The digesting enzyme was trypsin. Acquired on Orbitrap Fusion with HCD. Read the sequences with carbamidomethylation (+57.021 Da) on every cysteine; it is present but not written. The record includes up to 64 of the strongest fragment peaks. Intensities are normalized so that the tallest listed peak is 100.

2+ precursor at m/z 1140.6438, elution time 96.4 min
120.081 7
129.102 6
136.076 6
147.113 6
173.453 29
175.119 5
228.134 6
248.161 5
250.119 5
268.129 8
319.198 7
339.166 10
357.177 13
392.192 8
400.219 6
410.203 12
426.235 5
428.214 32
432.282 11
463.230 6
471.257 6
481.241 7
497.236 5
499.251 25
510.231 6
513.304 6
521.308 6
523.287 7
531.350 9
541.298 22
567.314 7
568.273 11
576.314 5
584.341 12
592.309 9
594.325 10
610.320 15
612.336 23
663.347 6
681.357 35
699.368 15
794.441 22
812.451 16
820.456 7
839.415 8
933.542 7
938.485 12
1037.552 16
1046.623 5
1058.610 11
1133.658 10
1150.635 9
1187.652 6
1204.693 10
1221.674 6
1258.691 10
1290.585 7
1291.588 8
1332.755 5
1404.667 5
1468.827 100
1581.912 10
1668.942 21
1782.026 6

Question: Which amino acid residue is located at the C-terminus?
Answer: K = lysine.

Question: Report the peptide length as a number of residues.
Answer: Residues: 23.

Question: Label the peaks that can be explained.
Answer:
y(14) 1468.827
b(8)-H2O 681.357
b(5) 428.214
b(6) 499.251
b(7) 612.336
b(9)-H2O 794.441
int PSTAAL 541.298
y(16) 1668.942
b(9) 812.451
b(8) 699.368
b(4) 357.177
b(5)-H2O 410.203
a(7) 584.341
y(4) 432.282
y(10) 1058.610
b(4)-H2O 339.166
y(12) 1258.691
y(11)++ 594.325
y(15) 1581.912
y(5) 531.350
y(3) 319.198
b(6)-H2O 481.241
y(1)-H2O 129.102
y(11) 1187.652
y(17) 1782.026
y(1) 147.113
a(5) 400.219
a(3) 228.134
a(6) 471.257
y(2) 248.161

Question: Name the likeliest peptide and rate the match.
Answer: APSTAALSLPLAEGLEEVVLATK
Reliability: 0.99

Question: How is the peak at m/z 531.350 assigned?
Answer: The signal at m/z 531.350 is annotated y(5): the last 5 residues (VLATK), charge 1+.

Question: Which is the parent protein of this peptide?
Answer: Flagellar hook-length control protein-like C-terminal domain-containing protein (SMUL_0121, A0AA86AJJ1, Sulfurospirillum multivorans), residues 302 to 324.

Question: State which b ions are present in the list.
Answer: b4, b5, b6, b7, b8 and b9.

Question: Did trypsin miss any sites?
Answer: Missed cleavages: none.